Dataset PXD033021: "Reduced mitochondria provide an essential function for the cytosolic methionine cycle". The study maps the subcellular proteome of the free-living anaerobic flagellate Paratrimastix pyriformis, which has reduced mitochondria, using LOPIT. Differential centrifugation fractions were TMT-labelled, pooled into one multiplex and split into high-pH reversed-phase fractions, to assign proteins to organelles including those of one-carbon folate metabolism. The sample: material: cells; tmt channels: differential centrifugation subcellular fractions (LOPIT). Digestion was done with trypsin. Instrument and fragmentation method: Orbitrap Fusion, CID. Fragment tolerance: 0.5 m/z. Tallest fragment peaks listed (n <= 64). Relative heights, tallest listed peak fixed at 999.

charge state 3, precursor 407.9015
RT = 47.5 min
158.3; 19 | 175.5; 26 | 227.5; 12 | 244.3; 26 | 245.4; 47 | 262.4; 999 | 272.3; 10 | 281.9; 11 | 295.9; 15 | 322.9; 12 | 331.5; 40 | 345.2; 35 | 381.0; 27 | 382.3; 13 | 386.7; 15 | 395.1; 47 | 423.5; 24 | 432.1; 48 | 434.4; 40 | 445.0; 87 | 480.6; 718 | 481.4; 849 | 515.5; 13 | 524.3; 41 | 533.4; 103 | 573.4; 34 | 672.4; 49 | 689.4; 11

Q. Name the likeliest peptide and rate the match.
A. [TMT6plex]-RGFVVGDSR
Reliability: 99%
Lower-ranked matches: nothing close

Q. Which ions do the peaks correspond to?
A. y1 = 175.5, y2 = 262.4, y4 = 434.4, y5 = 533.4, b5(2+) = 395.1, b6(2+) = 423.5, b7(2+) = 480.6, y2-H2O = 244.3, y2-NH3 = 245.4

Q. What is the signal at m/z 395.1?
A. For m/z 395.1, the assignment is b5(2+): the first 5 residues (RGFVV), charge 2+.

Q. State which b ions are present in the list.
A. b5, b6 and b7.